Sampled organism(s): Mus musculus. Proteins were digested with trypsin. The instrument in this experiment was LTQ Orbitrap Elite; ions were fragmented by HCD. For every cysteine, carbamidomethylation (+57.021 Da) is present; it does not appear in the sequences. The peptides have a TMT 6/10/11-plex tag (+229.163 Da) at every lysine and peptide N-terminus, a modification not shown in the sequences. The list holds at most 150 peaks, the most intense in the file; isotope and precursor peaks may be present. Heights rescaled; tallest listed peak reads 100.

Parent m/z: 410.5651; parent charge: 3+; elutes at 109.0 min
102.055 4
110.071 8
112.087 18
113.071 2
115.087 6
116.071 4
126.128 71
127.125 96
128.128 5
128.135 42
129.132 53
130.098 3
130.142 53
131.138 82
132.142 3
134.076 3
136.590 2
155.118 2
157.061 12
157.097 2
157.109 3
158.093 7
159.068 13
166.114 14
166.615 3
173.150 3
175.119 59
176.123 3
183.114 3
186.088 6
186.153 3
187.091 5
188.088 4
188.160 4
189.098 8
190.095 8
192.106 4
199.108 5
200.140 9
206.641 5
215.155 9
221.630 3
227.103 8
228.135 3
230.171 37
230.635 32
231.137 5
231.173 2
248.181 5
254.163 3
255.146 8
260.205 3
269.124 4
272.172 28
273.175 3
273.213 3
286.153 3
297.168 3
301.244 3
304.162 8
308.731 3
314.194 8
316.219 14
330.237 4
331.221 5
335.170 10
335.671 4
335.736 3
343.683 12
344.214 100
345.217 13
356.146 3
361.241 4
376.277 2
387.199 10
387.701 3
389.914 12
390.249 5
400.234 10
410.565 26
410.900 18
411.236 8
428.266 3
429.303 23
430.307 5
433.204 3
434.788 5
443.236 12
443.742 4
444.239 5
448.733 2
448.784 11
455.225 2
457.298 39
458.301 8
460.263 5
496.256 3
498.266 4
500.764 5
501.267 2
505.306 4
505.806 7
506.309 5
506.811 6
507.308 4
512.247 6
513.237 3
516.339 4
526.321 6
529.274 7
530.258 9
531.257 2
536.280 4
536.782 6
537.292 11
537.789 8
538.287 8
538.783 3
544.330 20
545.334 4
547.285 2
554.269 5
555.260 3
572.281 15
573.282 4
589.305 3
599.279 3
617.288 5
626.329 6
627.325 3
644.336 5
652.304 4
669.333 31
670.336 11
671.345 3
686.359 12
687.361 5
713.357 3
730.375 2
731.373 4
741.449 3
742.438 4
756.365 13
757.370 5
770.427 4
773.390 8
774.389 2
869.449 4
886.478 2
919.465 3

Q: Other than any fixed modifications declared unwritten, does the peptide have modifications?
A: None to report.

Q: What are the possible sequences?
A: NISPEERR [99%]

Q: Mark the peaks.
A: 344.214 b(1) | 127.125 reporter | 131.138 reporter | 126.128 reporter | 175.119 y(1) | 129.132 reporter | 130.142 reporter | 128.135 reporter | 457.298 b(2) | 230.171 whole tag | 230.635 y(3)++ | 669.333 y(5)-NH3 | 410.565 parent+++ | 429.303 a(2) | 544.330 b(3) | 410.900 parent+++ isotope | 112.087 Imm-R-NH3 | 572.281 y(4)-NH3 | 166.114 y(2)++ | 316.219 a(1) | 756.365 y(6)-NH3 | 345.217 b(1) isotope | 343.683 y(5)++ | 443.236 y(3)-NH3 | 686.359 y(5) | 670.336 y(5)-NH3 isotope | 387.199 y(6)++ | 335.170 y(5)-NH3++ | 314.194 y(2)-NH3 | 773.390 y(6) | 458.301 b(2) isotope | 227.103 internal PE | 411.236 parent+++ 2nd isotope | 158.093 y(1)-NH3 | 512.247 internal PEER | 526.321 b(3)-H2O | 199.108 internal PE-CO | 444.239 y(3)-NH3 isotope | 331.221 y(2) | 460.263 y(3) | 128.128 reporter | 757.370 y(6)-NH3 isotope | 231.137 y(3)++ isotope | 687.361 y(5) isotope | 430.307 a(2) isotope | 102.055 Imm-E | 573.282 y(4)-NH3 isotope | 516.339 a(3) | 545.334 b(3) isotope | 869.449 y(7)-NH3 | 335.671 y(5)-NH3++ isotope | 770.427 b(5) | 356.146 internal PEE | 176.123 y(1) isotope | 589.305 y(4) | 221.630 y(3)-H2O++ | 387.701 y(6)++ isotope | 157.109 y(1)-H2O | 166.615 y(2)++ isotope | 132.142 reporter isotope | 286.153 y(4)-H2O++ | 671.345 y(5)-NH3 2nd isotope | 774.389 y(6) isotope | 886.478 y(7) | 231.173 whole tag isotope

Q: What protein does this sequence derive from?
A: Gem (Nuclear organelle) associated protein 4 (Gemin4, Q6P6L6), residues 1041 to 1048.